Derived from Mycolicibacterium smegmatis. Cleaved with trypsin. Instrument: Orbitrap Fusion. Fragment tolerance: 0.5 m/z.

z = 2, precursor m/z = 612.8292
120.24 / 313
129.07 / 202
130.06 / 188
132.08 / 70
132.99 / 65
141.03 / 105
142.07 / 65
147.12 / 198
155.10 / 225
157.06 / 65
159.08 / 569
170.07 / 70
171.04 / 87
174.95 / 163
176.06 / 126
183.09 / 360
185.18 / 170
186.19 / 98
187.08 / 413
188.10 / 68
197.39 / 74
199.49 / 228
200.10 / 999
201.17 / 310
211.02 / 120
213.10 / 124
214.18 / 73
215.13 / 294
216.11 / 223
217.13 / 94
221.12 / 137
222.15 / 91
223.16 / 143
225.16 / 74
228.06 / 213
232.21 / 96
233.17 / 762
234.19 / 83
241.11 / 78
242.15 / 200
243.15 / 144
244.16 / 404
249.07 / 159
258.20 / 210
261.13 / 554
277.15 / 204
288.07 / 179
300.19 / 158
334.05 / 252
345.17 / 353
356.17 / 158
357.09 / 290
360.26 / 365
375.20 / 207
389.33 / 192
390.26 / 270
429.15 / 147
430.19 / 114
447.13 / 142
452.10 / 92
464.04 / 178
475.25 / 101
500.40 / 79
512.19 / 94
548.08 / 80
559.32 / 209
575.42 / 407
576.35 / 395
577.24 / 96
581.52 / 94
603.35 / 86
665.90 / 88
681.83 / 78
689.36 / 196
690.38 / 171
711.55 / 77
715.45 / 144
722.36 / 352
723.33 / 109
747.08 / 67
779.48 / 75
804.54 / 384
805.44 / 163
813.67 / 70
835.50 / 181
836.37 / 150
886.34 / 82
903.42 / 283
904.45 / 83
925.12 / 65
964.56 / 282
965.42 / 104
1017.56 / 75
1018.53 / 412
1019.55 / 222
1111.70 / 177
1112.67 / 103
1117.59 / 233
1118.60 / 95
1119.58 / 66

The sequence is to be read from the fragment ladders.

Precursor at m/z 612.8292 and 2+, hence neutral mass 1223.644 Da.

y series, reading in from the C-terminus, initial value water plus a proton (19.018):
y1 147.12: +128.10 = K/Q
y3 389.33: +242.21 = possibly E + L/I, or K/Q + N (order not shown)
y? 575.42: +186.09 = possibly W, or A + D, or E + G, or S + V (order not shown)
y? 722.36: +146.94 = F
y? 835.50: +113.14 = L/I
y? 964.56: +129.06 = E
y? 1111.70: +147.14 = F
Whole peptide (MH+) minus the last y ion: 112.95 = L/I

The b-ion series, read from the N-terminus, with a start of 1.007 (one proton):
b2 261.13: +260.12 = possibly E + M, or F + L/I, or L/I + M(+15.99), or P + Y (order not shown)
b3 390.26: +129.13 = E

What the steps support is LFELF{186.09}{242.21}(K/Q); they leave the rest open. Each L may be isoleucine.

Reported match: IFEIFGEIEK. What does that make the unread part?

186.09 = GE (calculated 186.064)
242.21 = IE (calculated 242.127)
Total: 1223.644 Da calculated, 1223.644 Da from the precursor.

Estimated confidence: 99%
Matched peaks:
- 233.17: a2
- 261.13: b2
- 575.42: y5
- 722.36: y6
- 120.24: imm(F)
- 964.56: y8
- 390.26: b3
- 258.20: y2-H2O
- 129.07: y1-H2O
- 147.12: y1
- 689.36: b6-H2O
- 389.33: y3
- 835.50: y7
- 1111.70: y9
- 723.33: y6 13C
- 965.42: y8 13C
- 1112.67: y9 13C
- 475.25: a4
- 500.40: y4-H2O